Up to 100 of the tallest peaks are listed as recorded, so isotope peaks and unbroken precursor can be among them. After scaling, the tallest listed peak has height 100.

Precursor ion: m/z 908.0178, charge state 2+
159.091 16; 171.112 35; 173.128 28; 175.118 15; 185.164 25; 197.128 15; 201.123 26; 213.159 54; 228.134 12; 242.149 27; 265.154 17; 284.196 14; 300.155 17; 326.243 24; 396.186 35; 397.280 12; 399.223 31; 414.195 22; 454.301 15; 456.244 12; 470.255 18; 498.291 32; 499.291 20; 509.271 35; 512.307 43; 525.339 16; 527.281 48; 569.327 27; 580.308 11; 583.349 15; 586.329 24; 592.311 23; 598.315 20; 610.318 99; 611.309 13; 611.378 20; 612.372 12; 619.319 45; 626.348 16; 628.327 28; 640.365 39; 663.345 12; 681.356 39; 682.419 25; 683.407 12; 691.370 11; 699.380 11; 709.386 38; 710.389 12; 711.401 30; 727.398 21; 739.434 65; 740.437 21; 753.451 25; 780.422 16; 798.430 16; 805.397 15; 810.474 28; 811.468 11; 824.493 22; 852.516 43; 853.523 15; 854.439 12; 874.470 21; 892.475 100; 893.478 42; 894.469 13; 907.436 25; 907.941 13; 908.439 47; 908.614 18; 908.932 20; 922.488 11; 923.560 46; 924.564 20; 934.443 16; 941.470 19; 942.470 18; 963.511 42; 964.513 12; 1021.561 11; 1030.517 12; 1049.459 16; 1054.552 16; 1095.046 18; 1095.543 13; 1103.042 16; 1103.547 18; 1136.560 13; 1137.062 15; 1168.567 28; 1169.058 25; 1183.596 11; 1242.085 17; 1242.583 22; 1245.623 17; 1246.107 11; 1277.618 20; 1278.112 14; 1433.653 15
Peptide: LVIADVAGLAPGTGTLTVF (99%)
Formula: C84H139N19O25 | Mass error: +1.2 ppm | Share of listed intensity explained: 35% | Cleavages seen: 10 of 18 | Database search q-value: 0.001 | Peptide ends: one end was not made by the enzyme
Assigned peaks: 185.16 a2; 213.16 b2; 228.13 int VAG; 242.15 int AGL; 265.15 y2; 284.20 int VIA; 300.16 int IAD; 326.24 b3; 397.28 b4; 399.22 int VIAD; 414.20 int PGTGT; 512.31 b5; 527.28 int PGTGTL; 611.38 b6; 682.42 b7; 739.43 b8; 740.44 b8 isotope; 852.52 b9; 853.52 b9 isotope; 874.47 y9-H2O; 892.48 y9; 893.48 y9 isotope; 923.56 b10; 924.56 b10 isotope; 963.51 y10; 964.51 y10 isotope

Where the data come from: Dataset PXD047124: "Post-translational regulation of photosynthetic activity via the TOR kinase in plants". Taxon: Nicotiana benthamiana. The sample: material: leaf; treatment: vehicle (DMSO). Proteolysis was carried out with trypsin. The instrument in this experiment was Q Exactive; ions were fragmented by HCD.